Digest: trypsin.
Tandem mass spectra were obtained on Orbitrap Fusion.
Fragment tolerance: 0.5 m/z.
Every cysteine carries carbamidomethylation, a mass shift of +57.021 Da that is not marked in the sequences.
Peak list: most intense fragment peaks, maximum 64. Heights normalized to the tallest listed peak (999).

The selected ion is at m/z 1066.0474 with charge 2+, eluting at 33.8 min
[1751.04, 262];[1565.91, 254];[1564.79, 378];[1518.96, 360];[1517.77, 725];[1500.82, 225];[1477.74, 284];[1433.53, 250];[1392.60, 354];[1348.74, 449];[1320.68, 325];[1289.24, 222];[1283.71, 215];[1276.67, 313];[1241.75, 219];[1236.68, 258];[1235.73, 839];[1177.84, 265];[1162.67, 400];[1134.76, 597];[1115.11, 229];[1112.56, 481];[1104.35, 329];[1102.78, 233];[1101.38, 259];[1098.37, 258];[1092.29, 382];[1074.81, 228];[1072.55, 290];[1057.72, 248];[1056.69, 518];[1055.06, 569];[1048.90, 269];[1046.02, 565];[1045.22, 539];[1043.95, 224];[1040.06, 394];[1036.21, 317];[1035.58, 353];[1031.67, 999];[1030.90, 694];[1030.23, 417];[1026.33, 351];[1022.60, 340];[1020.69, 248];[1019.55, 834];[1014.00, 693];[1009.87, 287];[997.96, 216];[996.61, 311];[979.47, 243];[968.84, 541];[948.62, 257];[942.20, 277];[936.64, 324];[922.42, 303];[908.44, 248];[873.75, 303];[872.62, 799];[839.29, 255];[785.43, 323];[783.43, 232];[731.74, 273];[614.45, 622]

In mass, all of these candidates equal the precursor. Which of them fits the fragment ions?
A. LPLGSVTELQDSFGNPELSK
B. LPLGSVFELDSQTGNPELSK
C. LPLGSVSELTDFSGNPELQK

The peptide is LPLGSVSELTDFSGNPELQK (C).

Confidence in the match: secure
Ion assignments:
614.45	y5
783.43	b8
785.43	y7
872.62	y8
873.75	y8 13C
1009.87	y19^2+
1019.55	y9
1020.69	y9 13C
1112.56	b11
1134.76	y10
1235.73	y11
1236.68	y11 13C
1241.75	b12-H2O
1348.74	y12
1477.74	y13
1500.82	b15-NH3
1517.77	b15
1518.96	b15 13C
1564.79	y14
1565.91	y14 13C
1751.04	y16